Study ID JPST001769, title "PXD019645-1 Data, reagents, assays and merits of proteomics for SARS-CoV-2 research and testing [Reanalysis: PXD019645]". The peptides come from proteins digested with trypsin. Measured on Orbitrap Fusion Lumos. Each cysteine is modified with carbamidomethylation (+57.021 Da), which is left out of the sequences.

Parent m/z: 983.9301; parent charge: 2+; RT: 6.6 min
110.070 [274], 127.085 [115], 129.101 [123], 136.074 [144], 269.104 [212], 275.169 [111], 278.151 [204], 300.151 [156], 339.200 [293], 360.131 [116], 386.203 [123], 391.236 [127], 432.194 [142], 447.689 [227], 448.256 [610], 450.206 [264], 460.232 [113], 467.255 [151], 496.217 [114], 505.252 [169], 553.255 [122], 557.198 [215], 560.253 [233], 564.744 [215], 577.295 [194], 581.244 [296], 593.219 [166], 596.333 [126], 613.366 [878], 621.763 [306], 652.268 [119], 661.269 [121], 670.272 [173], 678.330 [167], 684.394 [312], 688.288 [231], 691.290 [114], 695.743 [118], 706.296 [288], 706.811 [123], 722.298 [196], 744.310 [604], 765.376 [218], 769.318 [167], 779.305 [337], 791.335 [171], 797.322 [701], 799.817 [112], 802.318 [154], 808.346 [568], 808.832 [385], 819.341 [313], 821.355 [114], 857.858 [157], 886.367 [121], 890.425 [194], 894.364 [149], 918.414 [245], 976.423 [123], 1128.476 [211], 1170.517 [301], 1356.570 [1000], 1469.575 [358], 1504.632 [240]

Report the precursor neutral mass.
The neutral mass is 1965.846 Da, from (m/z − 1.00728) × 2.

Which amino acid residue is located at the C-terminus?
A (alanine).

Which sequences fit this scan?
1. GPGTHMSEPPHNNMQVYA - 0.98

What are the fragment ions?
{"1356.570": "b13+", "797.322": "b8+", "744.310": "b14++", "808.346": "b15++", "1469.575": "b14-H2O+", "779.305": "b8-H2O+", "819.341": "y14-NH3++", "621.763": "b12++", "1170.517": "y10+", "581.244": "b6+", "110.070": "Imm-H", "450.206": "b5+", "560.253": "int PPHNN", "447.689": "b9++", "564.744": "b11++", "269.104": "int HM", "1128.476": "b11+", "722.298": "int PHNNMQ", "670.272": "b13-NH3++", "857.858": "b16++", "894.364": "b9+", "136.074": "Imm-Y", "432.194": "b5-H2O+", "976.423": "y8+", "360.131": "int NNM", "127.085": "a2+", "496.217": "b10++", "691.290": "int PPHNNM", "799.817": "b15-NH3++"}

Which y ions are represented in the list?
y8 and y10.

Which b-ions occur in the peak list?
b5, b6, b8, b9, b10, b11, b12, b13, b14, b15 and b16.

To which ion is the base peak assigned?
m/z: 1356.570 | Ion: b13+ | Description: the first 13 residues (GPGTHMSEPPHNN), charge 1+